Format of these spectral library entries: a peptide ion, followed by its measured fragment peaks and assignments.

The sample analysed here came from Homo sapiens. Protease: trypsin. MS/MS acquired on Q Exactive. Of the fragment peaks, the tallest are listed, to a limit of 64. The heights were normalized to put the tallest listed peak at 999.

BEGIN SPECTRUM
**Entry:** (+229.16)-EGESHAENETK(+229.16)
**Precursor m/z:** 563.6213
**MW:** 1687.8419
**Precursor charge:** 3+
m/z	relative abundance	annotation
110.071	999	imm(H)
111.055	24
136.076	15
147.112	54
155.081	13
171.076	17
173.092	26	int(AE-CO)
175.119	26
175.156	14
176.159	29
179.092	36
181.060	14
181.108	16	int(HA-CO)
188.159	35
197.103	42	int(SH-CO)
201.086	19	int(AE)
209.103	30	int(HA)
225.098	31	int(SH)
226.082	21	int(EN-H2O)
226.118	17
230.170	275	cleaved tag
244.092	13	int(EN)
248.180	16
262.139	34
331.217	38	a1
359.212	110	b1
362.183	51
371.189	236
376.181	51	b5-H2O^2
376.275	172	y1
385.187	153	b5^2
406.707	13
416.233	68	b2
420.705	34	b6^2
459.311	16	y2-H2O
477.322	179	y2
485.228	18	b7^2
491.256	14
517.281	126	a3
530.293	21
544.271	17
545.276	411	b3
588.356	47	y3-H2O
602.296	21
604.313	188	a4
605.278	72
606.282	75
606.363	69	y3
614.297	162	b4-H2O
631.313	20
632.307	631	b4
703.380	31	y4-NH3
707.325	19
720.406	107	y4
731.375	19
734.322	23
735.325	41
741.371	69	a5
769.367	47	b5
831.439	32	y5-H2O
832.424	23	y5-NH3
849.449	75	y5
860.417	14
920.485	51	y6
END SPECTRUM
Confidence in the match: 0.99

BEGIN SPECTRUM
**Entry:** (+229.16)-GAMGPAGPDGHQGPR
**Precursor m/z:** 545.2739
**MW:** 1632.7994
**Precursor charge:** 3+
m/z	relative abundance	annotation
110.071	725	imm(H)
115.086	67
133.060	80
141.102	61
155.081	80	int(GP)
158.092	70	y1-NH3
167.092	74	int(GH-CO)
169.133	274
175.119	253	y1
175.156	76
176.159	101
188.159	140
195.087	115	int(GH)
197.128	67
213.086	61	int(PD)
230.170	999	cleaved tag
255.145	90	y2-NH3
266.124	65	int(HQ)
270.108	88	int(GPD)
272.171	75	y2
285.167	62
287.191	253	b1
303.177	196
310.114	62	int(DGH)
317.202	75
329.192	258	y3
330.233	344	a2
331.217	99
358.228	728	b2
376.275	204
440.223	105	y4-NH3
457.250	267	y4
461.273	216	a3
473.327	197
489.268	591	b3
490.318	62
518.294	125
535.226	65	int(PDGHQ)
535.304	110
549.301	104
592.246	74	int(PDGHQG)
594.310	99	y5
602.297	233
603.335	64
603.832	238
605.371	76
615.329	87
616.315	68
617.322	119
617.831	120
632.361	81
643.343	61	b5
651.330	553	y6
686.384	229	a6
714.379	158	b6
723.339	105
749.332	60	y7-NH3
766.357	245	y7
771.401	119	b7
863.409	100	y8
920.431	151	y9
931.543	116
932.543	221
991.470	78	y10
END SPECTRUM
Confidence in the match: 0.99

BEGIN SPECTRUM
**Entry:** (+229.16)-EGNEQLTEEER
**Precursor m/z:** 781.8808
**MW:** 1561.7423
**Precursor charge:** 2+
m/z	relative abundance	annotation
110.071	209
112.087	138	imm(R-NH3)
115.086	76
116.071	184
120.081	206
136.075	93
138.055	132
141.102	78
158.092	295	y1-NH3
169.097	108
172.071	62	int(GN)
175.119	999	y1
175.156	81
176.159	95
188.160	209
197.128	74
202.070	62
203.102	67	int(TE-CO)
213.087	70	int(TE-H2O)
230.065	121
230.170	753	cleaved tag
231.097	130	int(TE)
241.081	104	int(EE-H2O)
248.181	208
258.108	72	int(EQ)
259.092	105	int(EE)
269.124	78
274.092	65
283.103	67
287.087	63
287.135	86	y2-NH3
288.203	132
290.146	161
304.161	414	y2
331.217	205	a1
359.213	254	b1
376.275	225
416.233	89	b2
433.203	128	y3
433.260	60
443.213	68
447.312	276
473.329	67
530.276	274	b3
619.360	135
631.323	196	a4
659.319	322	b4
663.296	89	y5
676.347	91
734.387	151
759.384	152	a5
787.378	596	b5
863.431	120
872.466	81	a6
900.460	159	b6
904.436	117	y7
1001.508	85	b7
1031.526	70
1130.545	93	b8
1204.542	186	y10
1387.603	91
1388.603	95
1404.625	189
1405.618	394
END SPECTRUM
Confidence in the match: 0.99

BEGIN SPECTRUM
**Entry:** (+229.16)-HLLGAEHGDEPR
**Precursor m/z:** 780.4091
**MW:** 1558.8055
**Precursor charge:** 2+
m/z	relative abundance	annotation
110.071	241	imm(H)
112.087	51	imm(R-NH3)
115.086	51
116.070	32
158.092	54	y1-NH3
158.135	52
159.132	34
164.081	36
175.119	318	y1
175.156	102
176.159	161
188.159	199
204.581	27
212.139	86
230.170	999	cleaved tag
249.097	28	int(EH-H2O)
255.144	152	y2-NH3
266.766	28
267.109	40	int(EH)
272.171	834	y2
273.213	48
292.103	62
301.207	80
305.161	30
310.114	60	int(HGD)
331.217	38
333.782	27
339.234	221	a1
367.228	465	b1
372.280	33
383.203	80	y3-H2O
400.275	52
401.214	187	y3
411.163	33
421.147	32
431.282	29
439.158	79	int(EHGD)
452.320	31	a2
480.313	267	b2
488.253	33
567.216	49
573.261	35	y5
580.306	43	b9^2
593.398	78	b3
594.837	30
650.417	136	b4
668.262	33
680.301	45
693.296	39	y6-NH3
693.458	37	a5
710.320	160	y6
721.456	90	b5
763.246	44
809.340	33
822.500	35	a6
850.499	95	b6
967.425	83	y9
1080.502	139	y10
1159.604	54	b9
1193.590	158	y11
1319.072	30
1330.644	39
1401.683	85
1402.682	154
END SPECTRUM
Confidence in the match: 0.99